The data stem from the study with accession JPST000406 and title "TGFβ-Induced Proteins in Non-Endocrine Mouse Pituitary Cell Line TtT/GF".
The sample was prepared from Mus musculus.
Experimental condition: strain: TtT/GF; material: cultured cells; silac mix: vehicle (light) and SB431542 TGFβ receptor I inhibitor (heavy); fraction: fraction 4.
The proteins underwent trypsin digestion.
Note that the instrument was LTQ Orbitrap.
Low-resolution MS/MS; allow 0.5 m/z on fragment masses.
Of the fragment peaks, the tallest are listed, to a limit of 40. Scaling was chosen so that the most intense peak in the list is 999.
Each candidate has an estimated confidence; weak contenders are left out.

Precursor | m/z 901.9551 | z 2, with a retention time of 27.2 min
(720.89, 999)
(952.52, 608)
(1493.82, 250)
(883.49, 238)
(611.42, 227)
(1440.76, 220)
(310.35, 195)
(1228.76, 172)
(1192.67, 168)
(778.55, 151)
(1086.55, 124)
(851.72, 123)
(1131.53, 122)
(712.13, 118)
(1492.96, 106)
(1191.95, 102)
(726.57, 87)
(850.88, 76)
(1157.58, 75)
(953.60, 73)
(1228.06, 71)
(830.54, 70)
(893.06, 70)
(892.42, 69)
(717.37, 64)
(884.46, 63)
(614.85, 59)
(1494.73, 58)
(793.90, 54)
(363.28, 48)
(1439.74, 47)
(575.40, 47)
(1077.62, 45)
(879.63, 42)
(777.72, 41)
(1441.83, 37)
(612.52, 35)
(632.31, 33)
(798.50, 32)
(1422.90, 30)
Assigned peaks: 310.35 (y2+), 611.42 (y4+), 726.57 (y5+), 952.52 (y7+), 1086.55 (y8+), 1157.58 (y9+), 1228.76 (y10+), 614.85 (y10++), 1440.76 (y12+), 720.89 (y12++), 778.55 (y13++), 363.28 (b3+), 575.40 (b5+), 717.37 (b7+), 851.72 (b8+), 1077.62 (b10+), 1192.67 (b11+), 1493.82 (b13+), 1422.90 (y12-H2O+), 712.13 (y12-H2O++), 893.06 (parent-H2O++), 612.52 (y4+ isotope), 953.60 (y7+ isotope), 1441.83 (y12+ isotope), 1494.73 (b13+ isotope)
Candidates: {"IK[Label:13C(6)]DPDAAK[Label:13C(6)]PEDWDER[Label:13C(6)]": 0.99}
Formula: C59[13C]18H117N21O28; Monoisotopic mass: 1801.8981 Da; Explained intensity: 78%; Cleavages seen: 9 of 14; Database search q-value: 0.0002; Protein: Calreticulin (Calr, P14211); Position in protein: 208-222; Protein's organism: Mus musculus